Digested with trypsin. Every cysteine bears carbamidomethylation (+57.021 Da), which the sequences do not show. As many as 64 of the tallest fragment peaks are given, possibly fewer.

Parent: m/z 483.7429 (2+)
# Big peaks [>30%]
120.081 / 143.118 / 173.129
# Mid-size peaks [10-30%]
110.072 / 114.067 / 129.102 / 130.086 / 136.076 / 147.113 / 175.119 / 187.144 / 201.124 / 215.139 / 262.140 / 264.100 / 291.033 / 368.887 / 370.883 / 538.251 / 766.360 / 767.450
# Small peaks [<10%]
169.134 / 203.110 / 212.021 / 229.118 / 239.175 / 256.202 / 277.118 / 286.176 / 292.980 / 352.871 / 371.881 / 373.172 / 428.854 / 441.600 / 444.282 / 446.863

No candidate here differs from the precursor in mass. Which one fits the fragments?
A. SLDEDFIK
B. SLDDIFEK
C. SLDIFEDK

C fits best.

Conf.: good
Ions assigned:
- y1 +K, 147.113
- y2 +D, 262.140
- y4 +FE, 538.251
- y6 +DI, 766.360
- b2 +SL, 201.124
- y1-H2O, 129.102
- y1-NH3, 130.086
- y3-H2O, 373.172
- a2, 173.129
- int. LD, 229.118
- int. FE, 277.118
- imm(F), 120.081